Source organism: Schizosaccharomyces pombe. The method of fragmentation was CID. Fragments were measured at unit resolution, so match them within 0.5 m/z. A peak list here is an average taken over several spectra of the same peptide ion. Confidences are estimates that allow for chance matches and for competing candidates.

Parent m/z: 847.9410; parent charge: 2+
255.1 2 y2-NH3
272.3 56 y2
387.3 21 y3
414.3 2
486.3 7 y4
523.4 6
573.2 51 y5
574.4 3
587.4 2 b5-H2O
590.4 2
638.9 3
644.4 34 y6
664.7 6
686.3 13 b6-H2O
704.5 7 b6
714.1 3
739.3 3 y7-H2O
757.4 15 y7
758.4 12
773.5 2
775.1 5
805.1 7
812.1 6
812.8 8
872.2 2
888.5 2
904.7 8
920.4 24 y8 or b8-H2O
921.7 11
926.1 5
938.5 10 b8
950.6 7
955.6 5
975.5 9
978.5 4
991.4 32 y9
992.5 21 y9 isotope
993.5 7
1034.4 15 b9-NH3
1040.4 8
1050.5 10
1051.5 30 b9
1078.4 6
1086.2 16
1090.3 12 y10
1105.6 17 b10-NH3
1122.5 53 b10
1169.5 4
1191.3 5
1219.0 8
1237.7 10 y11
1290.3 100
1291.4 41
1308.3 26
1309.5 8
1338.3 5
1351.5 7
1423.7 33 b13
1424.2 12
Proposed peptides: {"NETLFVAYLASVDPR": 0.99}
Chemical formula: C77H119N19O24; Intensity explained: 55%; Source protein: Thioredoxin domain-containing protein C21C3.12c (SPBC21C3.12c, Q9P7L1); Residues: 19-33; Protein's organism: Schizosaccharomyces pombe